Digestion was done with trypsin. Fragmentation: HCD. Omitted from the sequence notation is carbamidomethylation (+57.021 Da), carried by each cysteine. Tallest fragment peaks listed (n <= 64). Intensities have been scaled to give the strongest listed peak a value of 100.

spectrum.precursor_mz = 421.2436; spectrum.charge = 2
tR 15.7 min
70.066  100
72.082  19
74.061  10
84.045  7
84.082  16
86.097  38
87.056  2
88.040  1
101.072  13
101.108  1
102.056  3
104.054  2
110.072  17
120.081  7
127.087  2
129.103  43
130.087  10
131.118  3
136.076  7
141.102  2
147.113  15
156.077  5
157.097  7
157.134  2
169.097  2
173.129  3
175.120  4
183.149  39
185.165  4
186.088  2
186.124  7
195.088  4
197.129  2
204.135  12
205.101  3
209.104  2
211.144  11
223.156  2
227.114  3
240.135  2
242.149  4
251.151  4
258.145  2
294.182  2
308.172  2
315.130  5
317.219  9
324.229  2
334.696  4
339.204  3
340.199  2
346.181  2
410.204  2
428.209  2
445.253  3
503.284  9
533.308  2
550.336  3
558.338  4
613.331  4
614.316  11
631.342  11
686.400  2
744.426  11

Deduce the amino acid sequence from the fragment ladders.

With m/z 421.2436 and charge 2+, the precursor has a neutral mass of 840.473 Da.

y ladder from the C-terminus, baseline water + proton = 19.018:
y1 147.113: +128.095 = K
y2 204.135: +57.022 = G
y3 317.219: +113.084 = L/I
y? 503.284: +186.065 = a gap that could be W, or A + D, or E + G
y? 631.342: +128.058 = Q
y? 744.426: +113.084 = L/I
Intact peptide (MH+) less the final y ion: 97.05 = P

We read the b series from the N-terminus, starting from a proton (1.007):
b2 211.144: +210.137 = a gap that could be L/I + P
b3 339.204: +128.060 = Q

These singly charged ions give only part of the sequence: PLQ<186.065>LGK. Any L could be I.

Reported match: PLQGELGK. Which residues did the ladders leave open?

The gap of 186.065 is GE, calculated 186.064.
Its calculated mass is 840.471 Da, and the precursor gives 840.473.

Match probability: 99%
Ion assignments:
P immonium 70.066
y1-H2O 129.103
a2 183.149
L/I immonium 86.097
K-NH3 immonium 84.082
y1 147.113
Q immonium 101.072
y2 204.135
y7 744.426
b2 211.144
y6 631.342
y6-NH3 614.316
y1-NH3 130.087
y5 503.284
y3 317.219
y2-H2O 186.124
E-H2O immonium 84.045
int(QGE) 315.130
y6-H2O 613.331
int(LQ) 242.149
E immonium 102.056
b3 339.204
int(QG) 186.088
K immonium 101.108